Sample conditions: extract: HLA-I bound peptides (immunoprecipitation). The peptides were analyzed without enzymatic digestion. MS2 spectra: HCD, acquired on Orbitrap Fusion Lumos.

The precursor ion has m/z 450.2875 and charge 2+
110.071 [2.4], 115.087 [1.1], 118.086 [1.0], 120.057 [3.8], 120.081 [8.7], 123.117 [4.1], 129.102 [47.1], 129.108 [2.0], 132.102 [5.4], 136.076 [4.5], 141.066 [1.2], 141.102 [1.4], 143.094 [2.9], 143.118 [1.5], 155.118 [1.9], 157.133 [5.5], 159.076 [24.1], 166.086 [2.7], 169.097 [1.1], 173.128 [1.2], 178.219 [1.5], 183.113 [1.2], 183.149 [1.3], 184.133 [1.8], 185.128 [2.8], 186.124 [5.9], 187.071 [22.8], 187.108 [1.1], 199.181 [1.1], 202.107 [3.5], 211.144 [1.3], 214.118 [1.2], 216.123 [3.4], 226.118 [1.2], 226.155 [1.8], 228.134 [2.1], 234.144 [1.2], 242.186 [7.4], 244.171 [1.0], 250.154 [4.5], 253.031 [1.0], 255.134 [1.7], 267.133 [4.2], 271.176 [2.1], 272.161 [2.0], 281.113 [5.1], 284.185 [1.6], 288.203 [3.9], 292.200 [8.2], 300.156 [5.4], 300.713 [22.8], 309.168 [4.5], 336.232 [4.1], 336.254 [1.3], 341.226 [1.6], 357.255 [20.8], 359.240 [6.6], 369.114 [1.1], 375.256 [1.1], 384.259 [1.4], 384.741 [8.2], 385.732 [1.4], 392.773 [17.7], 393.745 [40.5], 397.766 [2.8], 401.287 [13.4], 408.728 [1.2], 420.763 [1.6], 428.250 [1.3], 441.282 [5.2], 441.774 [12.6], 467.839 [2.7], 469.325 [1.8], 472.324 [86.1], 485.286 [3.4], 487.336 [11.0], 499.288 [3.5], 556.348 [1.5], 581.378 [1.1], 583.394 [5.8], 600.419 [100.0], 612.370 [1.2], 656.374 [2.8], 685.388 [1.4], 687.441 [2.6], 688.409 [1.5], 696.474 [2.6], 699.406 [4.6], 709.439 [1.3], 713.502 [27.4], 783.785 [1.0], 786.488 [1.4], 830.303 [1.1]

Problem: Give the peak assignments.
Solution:
132.102  y1
288.203  y2
401.287  y3
472.324  y4
600.419  y5
300.713  y5 2+
713.502  y6
357.255  y6 2+
392.773  y7 2+
187.071  b2
300.156  b3
428.250  b4
499.288  b5
612.370  b6
384.741  b7 2+
271.176  y2-NH3
384.259  y3-NH3
583.394  y5-NH3
292.200  y5-NH3 2+
696.474  y6-NH3
159.076  a2
272.161  a3
441.282  precursor-H2O 2+
441.774  precursor-NH3 2+
157.133  int(AL-CO)
185.128  int(AL)
242.186  int(LK)
469.325  int(KALR)

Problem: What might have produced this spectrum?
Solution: DALKALRL - confident

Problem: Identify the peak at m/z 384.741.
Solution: m/z 384.741 is identified as b7 2+, representing the first 7 residues (DALKALR), charge 2+.

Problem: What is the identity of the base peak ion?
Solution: The ion y5 gives the peak at m/z 600.419; it corresponds to the last 5 residues (KALRL), charge 1+.